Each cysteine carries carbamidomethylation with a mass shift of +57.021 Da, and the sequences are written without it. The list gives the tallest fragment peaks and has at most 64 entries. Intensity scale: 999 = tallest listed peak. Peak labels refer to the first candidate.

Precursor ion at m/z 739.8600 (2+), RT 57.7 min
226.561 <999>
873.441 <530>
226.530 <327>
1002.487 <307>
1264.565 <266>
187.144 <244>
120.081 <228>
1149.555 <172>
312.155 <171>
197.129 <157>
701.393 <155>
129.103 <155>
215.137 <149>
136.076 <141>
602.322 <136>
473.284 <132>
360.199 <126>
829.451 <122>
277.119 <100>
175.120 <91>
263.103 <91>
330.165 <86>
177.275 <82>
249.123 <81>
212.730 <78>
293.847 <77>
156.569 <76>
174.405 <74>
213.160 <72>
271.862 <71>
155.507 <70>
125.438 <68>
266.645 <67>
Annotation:
y8+ 873.441
y9+ 1002.487
y11+ 1264.565
a2+ 187.144
imm(F) 120.081
y10+ 1149.555
b3-H2O+ 312.155
b2-H2O+ 197.129
y6+ 701.393
b2+ 215.137
y5+ 602.322
y4+ 473.284
y3+ 360.199
internal FE 277.119
y1+ 175.120
internal DF 263.103
b3+ 330.165
internal FE-CO 249.123
Interpretation: LTDFEGDVELGQR (confident)
Modified residues: none
Elemental formula: C63H99N17O24
Share of listed intensity explained: 57%
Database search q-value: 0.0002
Observed mass: 1477.705 Da
Order taken from the database: L1-T2, G6-D7, G11-Q12

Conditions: Sample source (organism): Fomitopsis pinicola. Protein cleavage by trypsin. Data acquired on Orbitrap Exploris 480.